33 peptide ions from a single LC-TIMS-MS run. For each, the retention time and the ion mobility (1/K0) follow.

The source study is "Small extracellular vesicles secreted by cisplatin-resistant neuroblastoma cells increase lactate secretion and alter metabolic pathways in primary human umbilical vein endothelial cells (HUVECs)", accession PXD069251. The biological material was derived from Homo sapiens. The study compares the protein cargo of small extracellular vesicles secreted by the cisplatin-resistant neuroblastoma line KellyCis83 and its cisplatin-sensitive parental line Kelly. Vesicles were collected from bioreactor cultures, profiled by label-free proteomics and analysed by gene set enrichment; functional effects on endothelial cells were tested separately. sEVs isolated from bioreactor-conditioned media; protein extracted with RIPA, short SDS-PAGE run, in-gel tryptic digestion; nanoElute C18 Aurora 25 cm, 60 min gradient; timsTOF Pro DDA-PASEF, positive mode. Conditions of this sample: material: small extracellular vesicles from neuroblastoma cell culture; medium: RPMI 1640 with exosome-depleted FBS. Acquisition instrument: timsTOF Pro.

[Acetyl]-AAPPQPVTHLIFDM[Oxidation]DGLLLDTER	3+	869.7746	55.1	0.981
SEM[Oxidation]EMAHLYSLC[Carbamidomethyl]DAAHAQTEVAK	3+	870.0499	28.4	1.078
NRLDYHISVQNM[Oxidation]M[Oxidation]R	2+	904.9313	16.7	1.098
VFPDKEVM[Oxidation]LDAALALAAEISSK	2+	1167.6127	53.1	1.297
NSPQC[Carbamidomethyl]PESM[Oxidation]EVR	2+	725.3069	10.8	0.965
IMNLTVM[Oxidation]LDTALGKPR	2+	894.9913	39.5	1.214
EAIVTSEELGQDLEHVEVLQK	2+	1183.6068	42.6	1.383
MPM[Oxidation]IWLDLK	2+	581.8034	44.9	0.883
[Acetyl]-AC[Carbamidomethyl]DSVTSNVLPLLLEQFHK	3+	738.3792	54.7	0.996
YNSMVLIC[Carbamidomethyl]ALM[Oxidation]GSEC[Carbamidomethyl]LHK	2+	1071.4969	42.3	1.317
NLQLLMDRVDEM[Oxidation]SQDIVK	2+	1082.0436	41.1	1.262
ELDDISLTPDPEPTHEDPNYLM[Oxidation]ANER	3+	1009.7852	36.0	0.982
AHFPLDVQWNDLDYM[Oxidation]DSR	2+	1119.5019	42.3	1.219
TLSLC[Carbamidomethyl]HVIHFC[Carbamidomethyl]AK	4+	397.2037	29.2	0.766
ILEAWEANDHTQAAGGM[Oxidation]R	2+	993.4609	21.4	1.178
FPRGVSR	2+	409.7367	8.9	0.774
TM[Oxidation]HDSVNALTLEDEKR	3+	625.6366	16.5	0.899
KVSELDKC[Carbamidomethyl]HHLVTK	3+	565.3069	9.3	0.839
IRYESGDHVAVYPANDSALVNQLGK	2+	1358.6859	31.0	1.299
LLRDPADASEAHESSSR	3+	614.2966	11.5	0.910
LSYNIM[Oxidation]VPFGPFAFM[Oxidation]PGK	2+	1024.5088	54.4	1.176
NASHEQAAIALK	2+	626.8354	12.3	0.974
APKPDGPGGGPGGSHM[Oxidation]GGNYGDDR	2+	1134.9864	9.5	1.166
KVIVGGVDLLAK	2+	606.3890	29.8	0.967
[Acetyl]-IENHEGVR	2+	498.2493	10.8	0.833
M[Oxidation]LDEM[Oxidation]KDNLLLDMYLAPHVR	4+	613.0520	42.2	0.898
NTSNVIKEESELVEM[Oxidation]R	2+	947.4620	27.9	1.196
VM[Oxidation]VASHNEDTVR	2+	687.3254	9.7	0.999
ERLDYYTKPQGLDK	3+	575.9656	18.2	0.833
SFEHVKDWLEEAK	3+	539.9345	30.2	0.828
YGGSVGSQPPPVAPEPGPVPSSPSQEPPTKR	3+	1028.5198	25.2	1.011
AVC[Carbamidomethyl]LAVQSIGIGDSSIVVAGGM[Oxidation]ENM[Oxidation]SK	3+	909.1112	43.6	1.173
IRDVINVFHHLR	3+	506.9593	24.3	0.804